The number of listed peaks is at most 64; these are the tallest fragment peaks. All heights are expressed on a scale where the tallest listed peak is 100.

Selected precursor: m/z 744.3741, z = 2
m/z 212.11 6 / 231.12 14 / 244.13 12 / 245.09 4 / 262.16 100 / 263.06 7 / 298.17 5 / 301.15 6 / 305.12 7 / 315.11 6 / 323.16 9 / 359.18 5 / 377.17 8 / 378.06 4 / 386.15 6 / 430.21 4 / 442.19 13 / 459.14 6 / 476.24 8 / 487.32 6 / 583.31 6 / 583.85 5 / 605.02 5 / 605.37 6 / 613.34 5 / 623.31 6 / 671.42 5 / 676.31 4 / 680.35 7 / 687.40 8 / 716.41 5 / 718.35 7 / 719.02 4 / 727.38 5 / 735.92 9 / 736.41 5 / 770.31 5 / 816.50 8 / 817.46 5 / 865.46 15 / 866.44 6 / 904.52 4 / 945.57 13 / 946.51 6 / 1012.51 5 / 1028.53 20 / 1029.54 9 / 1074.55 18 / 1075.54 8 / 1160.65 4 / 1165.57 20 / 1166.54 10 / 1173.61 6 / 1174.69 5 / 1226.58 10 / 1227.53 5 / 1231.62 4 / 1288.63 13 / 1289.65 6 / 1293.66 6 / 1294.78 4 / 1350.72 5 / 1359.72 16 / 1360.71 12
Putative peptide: HGKHYFIEVN[Deamidated]SR [99%]
Modifications: deamidation on N10
Error: +1.3 ppm
Backbone bonds with an ion: 9 of 11
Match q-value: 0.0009
Protein match: Pyruvate carboxylase, mitochondrial (PC, P11498)
Peaks accounted for: y2 262.16 | y9 1165.57 | y8 1028.53 | y7 865.46 | b4-H2O 442.19 | y2-H2O 244.13 | y9 13C 1166.54 | b10 1226.58 | y8 13C 1029.54 | b3 323.16 | y4 476.24 | y3 377.17 | b3-H2O 305.12 | y6 718.35 | y9++ 583.31 | b5 623.31 | y10 1293.66 | y4-NH3 459.14 | b6 770.31 | y11 1350.72 | y3-H2O 359.18 | b10 13C 1227.53 | b8 1012.51 | y10 13C 1294.78

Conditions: Sample source (organism): Homo sapiens. The peptides result from digestion with trypsin. The instrument was LTQ Orbitrap, and the fragmentation method was HCD. Fragment m/z values are accurate only to about 0.5.